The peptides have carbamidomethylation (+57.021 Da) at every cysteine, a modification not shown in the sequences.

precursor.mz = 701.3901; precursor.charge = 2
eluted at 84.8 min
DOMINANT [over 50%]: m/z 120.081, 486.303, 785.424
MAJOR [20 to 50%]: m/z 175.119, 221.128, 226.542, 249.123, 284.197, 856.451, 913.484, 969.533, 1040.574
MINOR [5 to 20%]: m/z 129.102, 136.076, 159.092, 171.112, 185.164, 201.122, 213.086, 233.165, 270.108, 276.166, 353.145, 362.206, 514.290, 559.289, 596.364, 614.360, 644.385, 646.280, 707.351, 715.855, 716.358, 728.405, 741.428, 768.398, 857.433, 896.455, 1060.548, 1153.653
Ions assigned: 175.12 y1 +R, 514.29 y4 +PEI, 741.43 y6 +IN, 856.45 y7 +D, 969.53 y8 +I, 1040.57 y9 +A, 1153.65 y10 +I, 249.12 b2 +TF, 362.21 b3 +I, 221.13 a2, 120.08 immonium F
Ranked matches:
  TFIAIDINPEIR, 99%
Chemical formula: C64H104N16O19
Calculated monoisotopic mass: 1400.7664 Da
Precursor error: -0.5 ppm
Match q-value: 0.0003
Taxon: Fervidobacterium changbaicum
Measured neutral mass: 1400.766 Da

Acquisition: The sample was prepared from Fervidobacterium changbaicum. Conditions of this sample: strain: CBS-1; genome: CP026721. The digestion used trypsin. Instrument used: Orbitrap Exploris 480.